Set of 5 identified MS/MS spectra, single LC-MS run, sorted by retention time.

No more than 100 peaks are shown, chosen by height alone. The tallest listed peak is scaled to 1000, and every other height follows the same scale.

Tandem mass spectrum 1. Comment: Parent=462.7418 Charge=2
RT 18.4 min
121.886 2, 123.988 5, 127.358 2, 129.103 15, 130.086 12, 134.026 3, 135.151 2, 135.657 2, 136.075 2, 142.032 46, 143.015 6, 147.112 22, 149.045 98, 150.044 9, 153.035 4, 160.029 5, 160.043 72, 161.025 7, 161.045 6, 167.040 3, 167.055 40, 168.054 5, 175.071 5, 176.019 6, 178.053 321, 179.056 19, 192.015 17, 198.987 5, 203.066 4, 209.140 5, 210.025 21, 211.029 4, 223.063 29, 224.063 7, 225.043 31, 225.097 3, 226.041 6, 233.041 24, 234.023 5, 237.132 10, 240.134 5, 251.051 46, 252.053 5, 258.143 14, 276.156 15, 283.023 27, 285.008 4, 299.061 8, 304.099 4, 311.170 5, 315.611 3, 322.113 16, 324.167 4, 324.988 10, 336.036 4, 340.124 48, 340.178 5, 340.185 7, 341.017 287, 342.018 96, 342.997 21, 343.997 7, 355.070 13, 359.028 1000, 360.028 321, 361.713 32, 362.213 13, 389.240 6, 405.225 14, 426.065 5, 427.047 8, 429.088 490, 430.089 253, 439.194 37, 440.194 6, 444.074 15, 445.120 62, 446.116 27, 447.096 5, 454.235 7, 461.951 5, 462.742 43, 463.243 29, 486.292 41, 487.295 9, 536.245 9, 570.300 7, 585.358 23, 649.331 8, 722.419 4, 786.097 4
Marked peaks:
147.112 y1
276.156 y2
389.240 y3
486.292 y4
585.358 y5
722.419 y6
361.713 y6(2+)
405.225 y7(2+)
203.066 b2
340.124 b3
439.194 b4
536.245 b5
649.331 b6
129.103 y1-H2O
130.086 y1-NH3
258.143 y2-H2O
322.113 b3-H2O
175.071 a2
454.235 parent-NH3(2+)
462.742 parent(2+)
362.213 y6(2+) iso1
440.194 b4 iso1
463.243 parent(2+) iso1
487.295 y4 iso1
Candidates, best first:
1) DSHVPIEK | 90%
Explained intensity: 11%
Backbone bonds with an ion: 7 of 7
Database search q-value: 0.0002

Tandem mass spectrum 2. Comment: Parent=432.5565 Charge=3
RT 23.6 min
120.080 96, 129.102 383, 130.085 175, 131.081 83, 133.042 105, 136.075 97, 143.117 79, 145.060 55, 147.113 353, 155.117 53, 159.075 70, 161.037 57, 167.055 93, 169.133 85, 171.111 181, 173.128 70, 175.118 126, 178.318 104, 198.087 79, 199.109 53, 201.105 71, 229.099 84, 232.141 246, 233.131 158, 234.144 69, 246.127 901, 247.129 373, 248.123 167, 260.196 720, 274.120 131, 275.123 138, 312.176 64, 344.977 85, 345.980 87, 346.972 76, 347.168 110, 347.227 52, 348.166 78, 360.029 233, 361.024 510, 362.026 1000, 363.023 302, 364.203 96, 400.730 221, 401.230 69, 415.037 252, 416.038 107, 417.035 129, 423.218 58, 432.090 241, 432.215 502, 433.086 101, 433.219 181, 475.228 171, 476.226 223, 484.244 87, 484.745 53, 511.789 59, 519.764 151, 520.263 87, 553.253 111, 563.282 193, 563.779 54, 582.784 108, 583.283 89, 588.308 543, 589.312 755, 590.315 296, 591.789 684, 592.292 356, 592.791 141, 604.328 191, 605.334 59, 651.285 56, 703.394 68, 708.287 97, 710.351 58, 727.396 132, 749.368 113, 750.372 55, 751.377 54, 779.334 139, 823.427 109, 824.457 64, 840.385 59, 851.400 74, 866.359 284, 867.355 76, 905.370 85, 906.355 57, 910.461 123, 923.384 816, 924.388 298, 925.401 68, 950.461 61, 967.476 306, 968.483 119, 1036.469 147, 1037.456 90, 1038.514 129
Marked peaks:
147.113 y1
260.196 y2
823.427 y6
910.461 y7
967.476 y8
484.244 y8(2+)
1038.514 y9
519.764 y9(2+)
563.282 y10(2+)
591.789 y11(2+)
171.111 b2
1036.469 b10
129.102 y1-H2O
130.085 y1-NH3
950.461 y8-NH3
582.784 y11-H2O(2+)
143.117 a2
136.075 immonium Y
484.745 y8(2+) iso1
520.263 y9(2+) iso1
563.779 y10(2+) iso1
583.283 y11-H2O(2+) iso1
592.292 y11(2+) iso1
592.791 y11(2+) iso2
968.483 y8 iso1
Candidates, best first:
1) IGSAGSYREDLK | 99%
Explained intensity: 27%
Backbone bonds with an ion: 8 of 11
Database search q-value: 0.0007

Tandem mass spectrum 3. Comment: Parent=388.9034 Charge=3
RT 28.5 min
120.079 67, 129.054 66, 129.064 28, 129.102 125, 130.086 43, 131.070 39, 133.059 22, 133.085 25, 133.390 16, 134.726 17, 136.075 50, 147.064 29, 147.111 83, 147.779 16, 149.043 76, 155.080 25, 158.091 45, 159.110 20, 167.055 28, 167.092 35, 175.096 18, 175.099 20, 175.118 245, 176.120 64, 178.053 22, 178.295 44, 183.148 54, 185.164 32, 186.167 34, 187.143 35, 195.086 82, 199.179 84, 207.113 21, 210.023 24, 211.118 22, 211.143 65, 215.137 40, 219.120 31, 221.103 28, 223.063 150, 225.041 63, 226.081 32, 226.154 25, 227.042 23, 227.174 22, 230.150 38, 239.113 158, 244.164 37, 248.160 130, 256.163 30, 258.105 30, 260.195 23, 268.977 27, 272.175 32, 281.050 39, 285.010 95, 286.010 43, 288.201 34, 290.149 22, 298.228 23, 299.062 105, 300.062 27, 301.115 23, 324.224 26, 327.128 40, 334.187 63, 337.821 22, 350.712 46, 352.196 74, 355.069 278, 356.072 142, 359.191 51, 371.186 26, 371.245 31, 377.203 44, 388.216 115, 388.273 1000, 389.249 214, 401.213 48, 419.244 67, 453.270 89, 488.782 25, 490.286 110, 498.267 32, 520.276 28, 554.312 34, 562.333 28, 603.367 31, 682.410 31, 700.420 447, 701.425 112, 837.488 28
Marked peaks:
147.111 y1
248.160 y2
377.203 y3
490.286 y4
603.367 y5
700.420 y6
350.712 y6(2+)
837.488 y7
419.244 y7(2+)
227.174 b2
562.333 b5
129.102 y1-H2O
130.086 y1-NH3
230.150 y2-H2O
359.191 y3-H2O
682.410 y6-H2O
199.179 a2
334.187 internal LTH-H2O
352.196 internal LTH
453.270 internal PIIE
701.425 y6 iso1
Candidates, best first:
1) ILTHPIIETK | 99%
Explained intensity: 28%
Backbone bonds with an ion: 8 of 9
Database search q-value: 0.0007

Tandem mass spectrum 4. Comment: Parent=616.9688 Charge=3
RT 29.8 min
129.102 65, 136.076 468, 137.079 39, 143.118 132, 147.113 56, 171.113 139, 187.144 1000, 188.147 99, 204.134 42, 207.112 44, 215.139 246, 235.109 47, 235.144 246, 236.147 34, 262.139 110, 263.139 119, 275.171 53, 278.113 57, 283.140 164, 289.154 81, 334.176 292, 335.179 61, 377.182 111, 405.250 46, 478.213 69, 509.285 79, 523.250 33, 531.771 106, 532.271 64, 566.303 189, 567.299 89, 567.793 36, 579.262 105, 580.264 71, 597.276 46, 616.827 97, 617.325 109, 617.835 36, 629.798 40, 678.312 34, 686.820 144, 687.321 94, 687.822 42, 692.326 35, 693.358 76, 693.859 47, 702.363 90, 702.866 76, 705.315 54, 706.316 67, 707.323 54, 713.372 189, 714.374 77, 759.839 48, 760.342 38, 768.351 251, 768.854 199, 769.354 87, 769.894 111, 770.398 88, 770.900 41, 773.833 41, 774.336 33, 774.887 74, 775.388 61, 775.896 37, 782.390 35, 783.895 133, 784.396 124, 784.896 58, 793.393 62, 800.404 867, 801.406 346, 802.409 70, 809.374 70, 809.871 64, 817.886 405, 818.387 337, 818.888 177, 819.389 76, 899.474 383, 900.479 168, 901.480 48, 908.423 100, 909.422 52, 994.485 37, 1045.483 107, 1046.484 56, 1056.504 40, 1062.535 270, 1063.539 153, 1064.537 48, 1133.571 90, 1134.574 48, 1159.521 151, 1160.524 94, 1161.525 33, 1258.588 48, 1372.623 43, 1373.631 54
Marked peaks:
147.113 y1
262.139 y2
478.213 y4
579.262 y5
793.393 y7
908.423 y8
1045.483 y9
1159.521 y10
1258.588 y11
629.798 y11(2+)
1372.623 y12
686.820 y12(2+)
768.351 y13(2+)
817.886 y14(2+)
215.139 b2
1056.504 b9
129.102 y1-H2O
678.312 y12-NH3(2+)
759.839 y13-NH3(2+)
809.374 y14-NH3(2+)
187.144 a2
235.144 internal VY-CO
263.139 internal VY
278.113 internal YN
377.182 internal VYN
136.076 immonium Y
137.079 immonium Y iso1
188.147 a2 iso1
236.147 internal VY-CO iso1
580.264 y5 iso1
687.321 y12(2+) iso1
687.822 y12(2+) iso2
760.342 y13-NH3(2+) iso1
768.854 y13(2+) iso1
769.354 y13(2+) iso2
809.871 y14-NH3(2+) iso1
818.387 y14(2+) iso1
818.888 y14(2+) iso2
819.389 y14(2+) iso3
909.422 y8 iso1
1046.484 y9 iso1
1160.524 y10 iso1
1161.525 y10 iso2
1373.631 y12 iso1
Candidates, best first:
1) TIVYNVNHDTITSEDK | 99%
Explained intensity: 49%
Backbone bonds with an ion: 12 of 15
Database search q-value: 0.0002

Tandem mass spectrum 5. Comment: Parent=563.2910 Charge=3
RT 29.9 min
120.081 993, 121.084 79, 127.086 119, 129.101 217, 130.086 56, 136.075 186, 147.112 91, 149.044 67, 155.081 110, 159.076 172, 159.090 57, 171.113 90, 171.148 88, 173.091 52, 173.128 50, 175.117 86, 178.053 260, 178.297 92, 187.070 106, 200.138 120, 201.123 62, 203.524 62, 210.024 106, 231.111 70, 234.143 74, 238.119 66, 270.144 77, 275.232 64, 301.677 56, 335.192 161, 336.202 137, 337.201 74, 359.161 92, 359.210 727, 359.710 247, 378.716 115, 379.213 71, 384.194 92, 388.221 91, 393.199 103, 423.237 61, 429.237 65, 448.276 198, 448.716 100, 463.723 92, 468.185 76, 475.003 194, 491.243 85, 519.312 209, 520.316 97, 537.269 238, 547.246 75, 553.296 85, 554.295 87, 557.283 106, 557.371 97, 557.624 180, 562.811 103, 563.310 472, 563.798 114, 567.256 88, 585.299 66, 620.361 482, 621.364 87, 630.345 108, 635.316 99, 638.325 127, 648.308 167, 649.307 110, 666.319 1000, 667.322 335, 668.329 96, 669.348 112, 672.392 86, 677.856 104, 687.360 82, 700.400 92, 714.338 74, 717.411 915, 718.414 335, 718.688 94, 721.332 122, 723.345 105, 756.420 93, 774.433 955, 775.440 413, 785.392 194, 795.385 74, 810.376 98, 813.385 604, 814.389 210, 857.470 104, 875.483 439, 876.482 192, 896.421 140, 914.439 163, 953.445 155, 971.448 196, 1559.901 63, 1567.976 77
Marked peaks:
147.112 y1
234.143 y2
335.192 y3
448.276 y4
519.312 y5
620.361 y6
717.411 y7
359.210 y7(2+)
774.433 y8
875.483 y9
336.202 b3
666.319 b7
813.385 b8
914.439 b9
971.448 b10
129.101 y1-H2O
130.086 y1-NH3
301.677 y6-H2O(2+)
756.420 y8-H2O
378.716 y8-H2O(2+)
857.470 y9-H2O
429.237 y9-H2O(2+)
648.308 b7-H2O
795.385 b8-H2O
896.421 b9-H2O
448.716 b9-H2O(2+)
953.445 b10-H2O
171.148 a2
638.325 a7
785.392 a8
557.283 parent-H2O(3+)
127.086 internal GP-CO
155.081 internal GP
159.076 internal TG
173.091 internal TA
270.144 internal PTA
120.081 immonium F
121.084 immonium F iso1
359.710 y7(2+) iso1
520.316 y5 iso1
621.364 y6 iso1
649.307 b7-H2O iso1
667.322 b7 iso1
668.329 b7 iso2
718.414 y7 iso1
775.440 y8 iso1
814.389 b8 iso1
876.482 y9 iso1
Candidates, best first:
1) VVHGGSEFTGPTALTSK | 99%
Explained intensity: 68%
Backbone bonds with an ion: 11 of 16
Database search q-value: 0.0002

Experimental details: Digestion enzyme: trypsin. Spectra from LTQ Orbitrap Elite, fragmentation method HCD.